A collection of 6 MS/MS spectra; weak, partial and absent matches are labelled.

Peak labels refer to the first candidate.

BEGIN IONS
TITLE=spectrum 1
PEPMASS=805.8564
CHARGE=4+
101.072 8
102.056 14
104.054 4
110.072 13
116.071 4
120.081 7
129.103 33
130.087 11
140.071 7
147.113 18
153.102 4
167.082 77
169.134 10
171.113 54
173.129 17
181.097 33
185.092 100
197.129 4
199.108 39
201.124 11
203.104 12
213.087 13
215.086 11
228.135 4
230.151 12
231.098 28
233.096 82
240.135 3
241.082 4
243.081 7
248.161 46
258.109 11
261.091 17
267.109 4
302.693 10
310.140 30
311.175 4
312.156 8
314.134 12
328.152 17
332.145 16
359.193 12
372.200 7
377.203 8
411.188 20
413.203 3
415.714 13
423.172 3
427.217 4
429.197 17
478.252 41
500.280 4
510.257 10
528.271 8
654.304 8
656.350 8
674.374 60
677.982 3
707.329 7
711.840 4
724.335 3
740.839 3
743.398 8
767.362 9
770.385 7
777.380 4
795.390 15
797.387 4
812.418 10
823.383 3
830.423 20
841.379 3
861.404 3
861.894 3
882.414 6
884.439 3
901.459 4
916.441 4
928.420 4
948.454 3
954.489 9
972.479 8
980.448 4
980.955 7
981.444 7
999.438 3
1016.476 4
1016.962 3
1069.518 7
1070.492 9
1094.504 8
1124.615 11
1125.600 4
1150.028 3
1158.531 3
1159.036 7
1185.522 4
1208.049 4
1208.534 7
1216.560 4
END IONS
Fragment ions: 147.11 -> y1, 248.16 -> y2, 377.20 -> y3, 478.25 -> y4, 674.37 -> y6, 841.38 -> y7, 928.42 -> y8, 999.44 -> y9, 1070.49 -> y10, 1185.52 -> y11, 261.09 -> b2, 129.10 -> y1-H2O, 130.09 -> y1-NH3, 230.15 -> y2-H2O, 116.07 -> y2-NH3++, 359.19 -> y3-H2O, 743.40 -> y7-H3PO4, 372.20 -> y7-H3PO4++, 830.42 -> y8-H3PO4, 415.71 -> y8-H3PO4++, 901.46 -> y9-H3PO4, 981.44 -> y9-H2O, 1216.56 -> y12-H3PO4, 243.08 -> b2-H2O, 102.06 -> a1, 233.10 -> a2, 258.11 -> internal-DAA, 310.14 -> internal-PTE-H2O, 314.13 -> internal-TET-H2O, 328.15 -> internal-PTE, 332.15 -> internal-TET, 427.22 -> internal-PVTE, 429.20 -> internal-PTET, 528.27 -> internal-PTETV, 101.07 -> immonium Q, 104.05 -> immonium M, 110.07 -> immonium H
Call: EMPTETVQEVTHEHEKEDAASS[Phospho]PVTETK as its M+1 isotope
Probability correct: 0.90
Calculated mass: 3218.3962 Da

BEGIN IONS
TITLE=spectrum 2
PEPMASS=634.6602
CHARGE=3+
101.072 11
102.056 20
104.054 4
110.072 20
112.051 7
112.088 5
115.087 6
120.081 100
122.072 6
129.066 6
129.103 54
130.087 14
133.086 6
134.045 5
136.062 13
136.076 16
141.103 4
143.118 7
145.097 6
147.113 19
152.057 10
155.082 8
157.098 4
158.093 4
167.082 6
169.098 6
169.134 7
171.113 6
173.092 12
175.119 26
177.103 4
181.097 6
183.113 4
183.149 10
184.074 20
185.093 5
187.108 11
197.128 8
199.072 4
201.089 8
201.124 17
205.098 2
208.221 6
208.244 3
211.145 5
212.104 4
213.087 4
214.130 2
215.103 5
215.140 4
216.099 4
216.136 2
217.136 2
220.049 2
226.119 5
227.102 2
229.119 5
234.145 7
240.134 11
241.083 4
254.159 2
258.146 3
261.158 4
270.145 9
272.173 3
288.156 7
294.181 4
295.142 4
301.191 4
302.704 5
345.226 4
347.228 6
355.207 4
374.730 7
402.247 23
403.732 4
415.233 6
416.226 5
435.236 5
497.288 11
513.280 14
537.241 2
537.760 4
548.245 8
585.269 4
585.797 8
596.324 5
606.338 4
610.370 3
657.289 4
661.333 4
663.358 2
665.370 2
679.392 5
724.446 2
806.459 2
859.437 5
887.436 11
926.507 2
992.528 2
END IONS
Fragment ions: 147.11 -> y1, 261.16 -> y2, 724.45 -> y6, 926.51 -> y8, 214.13 -> b2, 497.29 -> b5, 610.37 -> b6, 129.10 -> y1-H2O, 130.09 -> y1-NH3, 679.39 -> b7-H3PO4, 992.53 -> b10-H3PO4, 537.24 -> b10-NH3++, 112.09 -> immonium R-NH3
Call: GRSPVIS[Phospho]PTDSPRPLNK as its M+1 isotope
Probability correct: 0.70
Alternatives: GRSPVISPT[Phospho]DSPRPLNK as its M+1 isotope, 0.10; something else, 0.20
The fragments leave the site open.

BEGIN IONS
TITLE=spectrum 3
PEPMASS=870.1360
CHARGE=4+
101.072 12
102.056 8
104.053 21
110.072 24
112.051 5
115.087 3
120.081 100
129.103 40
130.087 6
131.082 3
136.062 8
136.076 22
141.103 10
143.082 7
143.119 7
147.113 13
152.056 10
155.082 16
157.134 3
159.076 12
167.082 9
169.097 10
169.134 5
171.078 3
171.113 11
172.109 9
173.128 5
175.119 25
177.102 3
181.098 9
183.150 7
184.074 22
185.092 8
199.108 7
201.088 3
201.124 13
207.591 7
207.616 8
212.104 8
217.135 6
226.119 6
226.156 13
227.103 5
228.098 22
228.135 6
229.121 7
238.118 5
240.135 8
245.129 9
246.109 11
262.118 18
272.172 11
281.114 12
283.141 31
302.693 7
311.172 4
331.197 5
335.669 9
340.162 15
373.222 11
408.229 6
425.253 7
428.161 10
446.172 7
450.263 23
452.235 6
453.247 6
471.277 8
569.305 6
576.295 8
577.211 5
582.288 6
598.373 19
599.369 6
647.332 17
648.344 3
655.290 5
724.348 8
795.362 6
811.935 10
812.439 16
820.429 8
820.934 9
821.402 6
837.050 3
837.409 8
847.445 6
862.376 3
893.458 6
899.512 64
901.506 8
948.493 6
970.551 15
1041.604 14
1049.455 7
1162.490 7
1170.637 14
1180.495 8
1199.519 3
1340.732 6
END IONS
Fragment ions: 175.12 -> y1, 373.22 -> y3, 598.37 -> y5, 899.51 -> y8, 450.26 -> y8++, 970.55 -> y9, 1041.60 -> y10, 1170.64 -> y11, 1340.73 -> y13, 811.94 -> y16++, 159.08 -> b2, 246.11 -> b3, 228.10 -> b3-H2O, 446.17 -> b5-H3PO4, 577.21 -> b6-H3PO4, 131.08 -> a2, 226.12 -> internal-APG, 240.14 -> internal-AAP, 283.14 -> internal-PGQ, 340.16 -> internal-PGQG, 453.25 -> internal-PGQGI, 582.29 -> internal-PGQGIE, 101.07 -> immonium Q, 102.06 -> immonium E, 104.05 -> immonium M, 110.07 -> immonium H, 120.08 -> immonium F, 812.44 -> y16++ M+1
Call: TGSMS[Phospho]MPGSAHPENQMMPGQGIEAAPGFPKPTR as its M+1 isotope
Probability correct: 0.45
Alternatives: TGSMSMPGS[Phospho]AHPENQMMPGQGIEAAPGFPKPTR as its M+1 isotope, 0.25; TGSMS[Phospho]MPGSAHPEN[Deamidated]QMMPGQGIEAAPGFPKPTR, 0.05; something else, 0.25

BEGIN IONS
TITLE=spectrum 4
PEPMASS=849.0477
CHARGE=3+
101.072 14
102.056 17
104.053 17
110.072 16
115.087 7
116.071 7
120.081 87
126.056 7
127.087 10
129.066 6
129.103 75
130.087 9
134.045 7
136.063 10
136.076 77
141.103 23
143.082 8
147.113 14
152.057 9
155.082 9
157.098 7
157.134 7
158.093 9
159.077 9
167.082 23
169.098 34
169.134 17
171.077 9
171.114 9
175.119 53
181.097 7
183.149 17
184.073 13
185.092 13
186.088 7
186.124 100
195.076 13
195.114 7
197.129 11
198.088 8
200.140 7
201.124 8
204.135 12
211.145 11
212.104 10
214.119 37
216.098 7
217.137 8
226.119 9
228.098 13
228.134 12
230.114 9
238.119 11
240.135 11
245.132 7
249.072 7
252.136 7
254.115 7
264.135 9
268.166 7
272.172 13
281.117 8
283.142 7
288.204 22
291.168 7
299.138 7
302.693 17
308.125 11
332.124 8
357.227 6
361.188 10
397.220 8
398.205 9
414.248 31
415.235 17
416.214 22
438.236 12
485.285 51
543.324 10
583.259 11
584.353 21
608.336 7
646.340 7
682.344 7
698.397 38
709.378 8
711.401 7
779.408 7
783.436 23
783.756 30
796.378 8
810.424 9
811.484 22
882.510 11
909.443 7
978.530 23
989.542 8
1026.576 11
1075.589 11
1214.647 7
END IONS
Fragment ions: 175.12 -> y1, 288.20 -> y2, 583.26 -> y5, 796.38 -> y7, 214.12 -> b2, 361.19 -> b3, 158.09 -> y1-NH3, 357.23 -> y3-H3PO4, 414.25 -> y4-H3PO4, 485.29 -> y5-H3PO4, 584.35 -> y6-H3PO4, 698.40 -> y7-H3PO4, 811.48 -> y8-H3PO4, 882.51 -> y9-H3PO4, 1026.58 -> y11-H3PO4, 1214.65 -> y13-H3PO4, 186.12 -> a2, 198.09 -> internal-GSA-H2O, 216.10 -> internal-GSA, 228.13 -> internal-VAG, 104.05 -> immonium M, 110.07 -> immonium H, 120.08 -> immonium F
Call: NVFSSNHGGNSMSTGSALNVAGS[Phospho]IR as its M+1 isotope
Probability correct: 0.90
Calculated mass: 2543.1224 Da

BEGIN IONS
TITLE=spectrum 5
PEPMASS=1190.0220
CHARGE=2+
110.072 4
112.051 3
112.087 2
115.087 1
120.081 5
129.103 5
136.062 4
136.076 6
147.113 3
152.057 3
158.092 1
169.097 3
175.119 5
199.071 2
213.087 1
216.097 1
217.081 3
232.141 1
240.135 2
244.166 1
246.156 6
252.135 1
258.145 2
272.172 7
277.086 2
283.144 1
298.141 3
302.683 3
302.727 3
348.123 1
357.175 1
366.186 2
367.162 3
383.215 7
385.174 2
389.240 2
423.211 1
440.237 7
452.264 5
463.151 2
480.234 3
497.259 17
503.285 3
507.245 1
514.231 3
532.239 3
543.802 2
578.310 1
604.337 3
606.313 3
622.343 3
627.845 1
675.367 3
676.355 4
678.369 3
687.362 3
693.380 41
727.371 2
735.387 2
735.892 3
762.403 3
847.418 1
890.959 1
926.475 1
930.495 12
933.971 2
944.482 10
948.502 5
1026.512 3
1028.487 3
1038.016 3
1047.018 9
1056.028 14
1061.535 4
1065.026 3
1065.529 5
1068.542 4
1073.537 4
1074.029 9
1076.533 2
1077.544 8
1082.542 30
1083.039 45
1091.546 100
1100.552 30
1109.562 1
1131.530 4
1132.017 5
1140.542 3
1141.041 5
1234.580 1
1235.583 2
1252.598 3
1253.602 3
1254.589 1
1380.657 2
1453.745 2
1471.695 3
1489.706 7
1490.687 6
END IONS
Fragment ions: 246.16 -> y2, 383.22 -> y3, 440.24 -> y4, 497.26 -> y5, 693.38 -> y7, 217.08 -> b2, 366.19 -> y3-NH3, 423.21 -> y4-NH3, 480.23 -> y5-NH3, 676.36 -> y7-NH3, 762.40 -> y8-H3PO4, 930.50 -> y10-H3PO4, 543.80 -> y11-H3PO4++, 1253.60 -> y12-H2O, 199.07 -> b2-H2O, 298.14 -> b3-H2O, 385.17 -> b4-H3PO4, 532.24 -> b5-H3PO4, 1252.60 -> b11-H3PO4, 1140.54 -> prec-H3PO4++, 110.07 -> immonium H, 112.09 -> immonium R-NH3, 120.08 -> immonium F, 136.08 -> immonium Y, 1141.04 -> prec-H3PO4++ M+1
Call: ESVS[Phospho]FYNTVSRPAS[Phospho]PVGGHRA as its M+1 isotope
Probability correct: 0.60
Alternatives: ESVSFYNTVS[Phospho]RPAS[Phospho]PVGGHRA as its M+1 isotope, 0.15; ES[Phospho]VSFYNTVSRPAS[Phospho]PVGGHRA as its M+1 isotope, 0.10; ESVSFYNT[Phospho]VSRPAS[Phospho]PVGGHRA as its M+1 isotope, 0.05
The fragments leave the site open.

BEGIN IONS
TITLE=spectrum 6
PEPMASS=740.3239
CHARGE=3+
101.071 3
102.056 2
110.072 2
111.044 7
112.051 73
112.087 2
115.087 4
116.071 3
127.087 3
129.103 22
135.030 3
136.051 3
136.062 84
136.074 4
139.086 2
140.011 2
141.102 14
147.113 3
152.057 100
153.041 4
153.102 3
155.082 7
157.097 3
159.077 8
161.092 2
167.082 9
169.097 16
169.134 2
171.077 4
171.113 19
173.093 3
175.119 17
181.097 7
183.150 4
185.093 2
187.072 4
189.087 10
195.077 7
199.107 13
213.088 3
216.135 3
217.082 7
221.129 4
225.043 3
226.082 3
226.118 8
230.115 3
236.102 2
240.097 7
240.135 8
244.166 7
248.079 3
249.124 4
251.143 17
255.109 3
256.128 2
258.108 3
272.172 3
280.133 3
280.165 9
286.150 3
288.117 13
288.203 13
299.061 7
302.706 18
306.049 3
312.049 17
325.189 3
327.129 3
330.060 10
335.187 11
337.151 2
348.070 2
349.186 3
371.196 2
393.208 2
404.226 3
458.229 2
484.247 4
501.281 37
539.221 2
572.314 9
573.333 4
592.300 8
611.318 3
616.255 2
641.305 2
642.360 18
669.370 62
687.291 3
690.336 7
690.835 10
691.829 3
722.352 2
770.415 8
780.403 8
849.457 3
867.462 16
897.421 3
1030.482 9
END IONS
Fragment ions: 175.12 -> y1, 404.23 -> y4, 501.28 -> y5, 251.14 -> y5++, 572.31 -> y6, 669.37 -> y7, 335.19 -> y7++, 770.42 -> y8, 867.46 -> y9, 189.09 -> b2, 484.25 -> y5-NH3, 849.46 -> y9-H2O, 171.08 -> b2-H2O, 258.11 -> b3-H3PO4, 161.09 -> a2, 230.12 -> internal-AAS, 240.14 -> internal-APA, 112.09 -> immonium R-NH3
Call: TSS[Phospho]PLSKTDS[Phospho]DAPTPAPAASR as its M+2 isotope
Probability correct: 0.45
Alternatives: TSS[Phospho]PLS[Phospho]KTDSDAPTPAPAASR as its M+2 isotope, 0.15; TSS[Phospho]PLSKT[Phospho]DSDAPTPAPAASR as its M+2 isotope, 0.15; TSSPLS[Phospho]KTDS[Phospho]DAPTPAPAASR as its M+2 isotope, 0.05; something else, 0.20
The fragments leave the site open.

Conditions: The material is from Neurospora crassa. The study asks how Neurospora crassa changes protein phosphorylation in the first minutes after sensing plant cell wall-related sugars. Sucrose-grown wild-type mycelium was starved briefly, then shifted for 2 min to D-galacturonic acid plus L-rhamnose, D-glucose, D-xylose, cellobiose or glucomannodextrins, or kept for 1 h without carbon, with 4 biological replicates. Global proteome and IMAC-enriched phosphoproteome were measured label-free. Proteins were subjected to digestion with trypsin. The mass spectrometer was Q Exactive.